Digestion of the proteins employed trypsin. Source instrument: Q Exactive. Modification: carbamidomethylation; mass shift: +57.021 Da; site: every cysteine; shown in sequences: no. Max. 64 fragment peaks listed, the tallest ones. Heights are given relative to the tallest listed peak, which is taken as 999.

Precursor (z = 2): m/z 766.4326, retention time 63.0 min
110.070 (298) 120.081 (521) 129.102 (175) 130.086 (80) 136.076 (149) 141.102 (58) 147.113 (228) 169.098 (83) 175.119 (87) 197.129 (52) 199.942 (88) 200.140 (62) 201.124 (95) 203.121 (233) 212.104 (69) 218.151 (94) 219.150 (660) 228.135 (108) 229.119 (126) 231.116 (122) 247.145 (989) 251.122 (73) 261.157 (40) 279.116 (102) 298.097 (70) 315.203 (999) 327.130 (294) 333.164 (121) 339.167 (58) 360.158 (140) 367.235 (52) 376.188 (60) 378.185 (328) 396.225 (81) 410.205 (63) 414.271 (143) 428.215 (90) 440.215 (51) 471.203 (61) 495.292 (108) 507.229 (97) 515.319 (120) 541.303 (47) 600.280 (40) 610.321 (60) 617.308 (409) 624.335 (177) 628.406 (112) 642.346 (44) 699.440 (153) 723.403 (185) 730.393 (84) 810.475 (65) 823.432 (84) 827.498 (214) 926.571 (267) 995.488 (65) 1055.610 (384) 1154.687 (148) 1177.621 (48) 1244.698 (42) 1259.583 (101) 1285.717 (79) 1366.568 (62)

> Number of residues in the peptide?
Number of residues: 14.

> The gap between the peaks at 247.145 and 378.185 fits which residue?
The two peaks differ by 131.040; this matches methionine (M), residue mass 131.040.

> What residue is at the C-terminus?
K, that is, lysine.

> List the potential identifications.
VFMVEVQALTVPAK
Estimated confidence: firm, 99%
Not ruled out: none close

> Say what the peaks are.
120.08 imm F
129.10 y1-H2O
130.09 y1-NH3
141.10 internal-PA-CO
147.11 y1
169.10 internal-PA
197.13 internal-VP
200.14 y2-H2O
201.12 y2-NH3
203.12 internal-MV-CO
218.15 y2
219.15 a2
228.14 internal-VQ
229.12 internal-VE
231.12 internal-MV
247.15 b2
251.12 internal-FM-CO
279.12 internal-FM
315.20 y3
360.16 internal-MVE
378.19 b3
414.27 y4
428.22 internal-EVQA
507.23 internal-FMVE
515.32 y5
628.41 y6
699.44 y7
810.48 y8-NH3
827.50 y8
926.57 y9
1055.61 y10
1154.69 y11
1285.72 y12

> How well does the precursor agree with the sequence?
Expected m/z 766.4313; deviation +1.7 ppm.

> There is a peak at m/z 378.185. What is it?
m/z 378.185: b3, the first 3 residues (VFM), charge 1+.

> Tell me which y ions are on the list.
y1, y2, y3, y4, y5, y6, y7, y8, y9, y10, y11 and y12.

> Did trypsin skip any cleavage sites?
None.